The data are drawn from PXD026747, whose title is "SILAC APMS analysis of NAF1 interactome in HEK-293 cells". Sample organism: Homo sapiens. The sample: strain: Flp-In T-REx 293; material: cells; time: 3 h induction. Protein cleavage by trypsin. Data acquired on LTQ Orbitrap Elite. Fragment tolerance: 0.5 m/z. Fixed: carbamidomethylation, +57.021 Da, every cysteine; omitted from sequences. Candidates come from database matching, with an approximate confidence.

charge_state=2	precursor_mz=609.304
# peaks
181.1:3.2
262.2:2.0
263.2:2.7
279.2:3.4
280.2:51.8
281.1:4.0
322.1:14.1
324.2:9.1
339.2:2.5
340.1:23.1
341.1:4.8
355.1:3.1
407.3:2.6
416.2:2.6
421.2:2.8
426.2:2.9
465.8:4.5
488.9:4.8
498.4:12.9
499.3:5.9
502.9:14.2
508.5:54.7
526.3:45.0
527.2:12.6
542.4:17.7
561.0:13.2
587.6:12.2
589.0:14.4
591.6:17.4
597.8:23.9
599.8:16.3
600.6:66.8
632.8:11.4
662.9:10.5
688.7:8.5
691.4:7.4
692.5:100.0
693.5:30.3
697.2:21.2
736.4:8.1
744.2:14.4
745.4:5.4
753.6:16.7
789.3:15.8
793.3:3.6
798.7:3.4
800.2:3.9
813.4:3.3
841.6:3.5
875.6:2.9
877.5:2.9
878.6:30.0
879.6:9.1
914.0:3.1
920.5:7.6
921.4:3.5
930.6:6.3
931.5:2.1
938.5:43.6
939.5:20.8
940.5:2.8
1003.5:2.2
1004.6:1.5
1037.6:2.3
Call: SDHWPLSDVR(+6)
Chance of being right: 0.99
Modifications: a heavy SILAC label on R10; Elemental formula: C47[13C]6H78N16O17; Theoretical neutral mass: 1216.5932 Da; Matched intensity: 62%; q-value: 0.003; Protein match: Acidic fibroblast growth factor intracellular-binding protein (FIBP, O43427); Location: 316-325; Order not shown by the fragments: S1-D2, P5-L6, S7-D8
Peak identities: 181.1: y1, 262.2: y2-H2O, 263.2: y2-NH3, 280.2: y2, 322.1: b3-H2O, 340.1: b3, 498.4: a4, 508.5: y8++, 526.3: b4, 527.2: b4 iso1, 600.6: precursor-H2O++, 692.5: y6, 693.5: y6 iso1, 736.4: b6, 878.6: y7, 879.6: y7 iso1, 920.5: b8-H2O, 921.4: b8-H2O iso1, 938.5: b8, 939.5: b8 iso1, 1037.6: b9